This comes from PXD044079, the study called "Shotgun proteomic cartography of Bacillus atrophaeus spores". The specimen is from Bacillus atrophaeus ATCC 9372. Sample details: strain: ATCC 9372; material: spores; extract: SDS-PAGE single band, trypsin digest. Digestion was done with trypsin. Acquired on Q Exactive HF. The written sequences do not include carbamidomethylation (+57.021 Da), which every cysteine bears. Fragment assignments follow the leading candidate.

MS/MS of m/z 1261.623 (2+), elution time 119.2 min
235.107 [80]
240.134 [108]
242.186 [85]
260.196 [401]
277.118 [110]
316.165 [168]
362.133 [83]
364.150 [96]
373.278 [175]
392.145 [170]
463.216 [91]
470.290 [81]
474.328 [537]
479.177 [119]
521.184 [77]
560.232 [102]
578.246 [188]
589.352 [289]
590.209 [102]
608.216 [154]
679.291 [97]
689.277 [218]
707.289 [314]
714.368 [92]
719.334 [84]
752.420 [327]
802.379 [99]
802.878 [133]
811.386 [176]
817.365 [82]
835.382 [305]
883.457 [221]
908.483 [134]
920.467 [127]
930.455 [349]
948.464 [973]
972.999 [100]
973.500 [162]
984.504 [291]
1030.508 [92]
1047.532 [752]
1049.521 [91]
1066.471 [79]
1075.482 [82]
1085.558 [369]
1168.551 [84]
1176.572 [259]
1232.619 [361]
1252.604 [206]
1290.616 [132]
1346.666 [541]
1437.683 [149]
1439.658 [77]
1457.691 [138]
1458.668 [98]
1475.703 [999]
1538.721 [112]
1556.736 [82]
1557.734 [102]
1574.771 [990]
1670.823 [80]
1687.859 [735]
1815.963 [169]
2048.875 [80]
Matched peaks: 235.107 internal SF; 242.186 y2-H2O; 260.196 y2; 277.118 internal FE; 316.165 b3-H2O; 364.150 internal SFE; 373.278 y3; 392.145 internal FED; 463.216 b4; 474.328 y4; 479.177 internal SFED; 521.184 internal FEDE; 560.232 b5-H2O; 578.246 b5; 589.352 y5; 679.291 a6; 689.277 b6-H2O; 707.289 b6; 752.420 y6; 811.386 b14-H2O^2; 817.365 b7-H2O; 835.382 b7; 883.457 y7; 908.483 y15^2; 920.467 a8; 930.455 b8-H2O; 948.464 b8; 972.999 y16^2; 973.500 y16^2+i; 984.504 y8; 1030.508 y17^2; 1047.532 b9; 1066.471 b18-H2O^2; 1075.482 b18^2; 1085.558 y9; 1176.572 b10; 1232.619 y10; 1252.604 precursor-H2O^2; 1290.616 b11; 1346.666 y11; 1437.683 b12; 1457.691 y12-H2O; 1458.668 y12-NH3; 1475.703 y12; 1538.721 b13; 1557.734 y13-NH3; 1574.771 y13; 1670.823 y14-NH3; 1687.859 y14; 1815.963 y15
Likeliest peptide: VSFEDEKLVENFTTMYDTILK
Reliability: 99%
Formula: C114H176N24O38S | Explained intensity: 91% | Protein match: Large ribosomal subunit protein uL1 (rplA, A0ABM5M3P5) | Position in protein: 178-198 | Taxon: Bacillus atrophaeus | Observed mass: 2521.231 Da | Order taken from the database: V1-E4, L20-K21